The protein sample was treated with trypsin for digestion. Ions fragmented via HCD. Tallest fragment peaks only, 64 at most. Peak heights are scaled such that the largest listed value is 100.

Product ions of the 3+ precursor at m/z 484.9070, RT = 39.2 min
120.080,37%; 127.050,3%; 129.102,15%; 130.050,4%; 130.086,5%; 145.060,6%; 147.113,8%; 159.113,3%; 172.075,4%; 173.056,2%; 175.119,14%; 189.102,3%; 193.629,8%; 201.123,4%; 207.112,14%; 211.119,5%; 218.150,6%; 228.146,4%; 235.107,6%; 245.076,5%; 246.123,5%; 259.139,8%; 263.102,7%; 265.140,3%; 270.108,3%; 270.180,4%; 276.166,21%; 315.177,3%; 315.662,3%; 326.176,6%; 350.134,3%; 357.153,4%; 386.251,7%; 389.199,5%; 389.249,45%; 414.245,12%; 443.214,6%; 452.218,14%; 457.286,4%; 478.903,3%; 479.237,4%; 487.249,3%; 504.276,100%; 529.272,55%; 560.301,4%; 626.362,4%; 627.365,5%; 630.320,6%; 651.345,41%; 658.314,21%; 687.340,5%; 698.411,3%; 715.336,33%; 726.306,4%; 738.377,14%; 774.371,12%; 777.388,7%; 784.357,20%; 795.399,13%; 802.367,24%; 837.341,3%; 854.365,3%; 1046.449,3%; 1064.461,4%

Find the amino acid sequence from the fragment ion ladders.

Precursor record: m/z 484.9070 | charge 3+ | neutral mass 1451.699 Da.

The y series goes from the C-terminus, and its starting value is water plus a proton (19.018):
y1 175.119: +156.101 = R
y2 276.166: +101.047 = T
y3 389.249: +113.083 = L/I
y4 504.276: +115.027 = D
y5 651.345: +147.069 = F
y6 738.377: +87.032 = S
y7 795.399: +57.022 = G
Taking the last y ion from MH+ leaves 657.31 = a gap that this step does not resolve

Start at 1.007 (a proton) and follow the b series from the N-terminus:
b2 228.146: +227.139 = a mass that would fit A + R, or L/I + N, or Q + V
b3 315.177: +87.031 = S
b4 414.245: +99.068 = V
b5 529.272: +115.027 = D
b6 658.314: +129.042 = E
b7 715.336: +57.022 = G
b8 802.367: +87.031 = S
b10 1064.461: +262.094 = a mass that would fit C(+45.99) + L/I, or D + F, or M + M
Whole peptide (MH+, less water) minus the last b ion: 370.23 = a gap that this step does not resolve

These steps get as far as (227.139 Da)SVDEGSFDLTR, leaving the gaps open. L stands for leucine or isoleucine, which have the same mass.

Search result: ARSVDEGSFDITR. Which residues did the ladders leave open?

AR weighs 227.138, for the gap of 227.139.
Peptide mass: 1451.700 Da (calculated).

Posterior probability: 99%
Ions assigned:
120.080: Imm-F
127.050: GS-18 internal
145.060: GS internal
175.119: y1
207.112: SF-28 internal
211.119: b2-17
228.146: b2
235.107: SF internal
245.076: DE internal
259.139: y2-17
263.102: FD internal
265.140: b5(2+)
276.166: y2
315.177: b3
326.176: y5(2+)
350.134: SFD internal
386.251: a4
389.199: y7-18(2+)
389.249: y3
414.245: b4
478.903: precursor-18(3+)
479.237: precursor-18(3+) M+1
487.249: y4-17
504.276: y4
529.272: b5
630.320: a6
651.345: y5
658.314: b6
687.340: a7
715.336: b7
738.377: y6
774.371: a8
777.388: y7-18
784.357: b8-18
795.399: y7
802.367: b8
1046.449: b10-18
1064.461: b10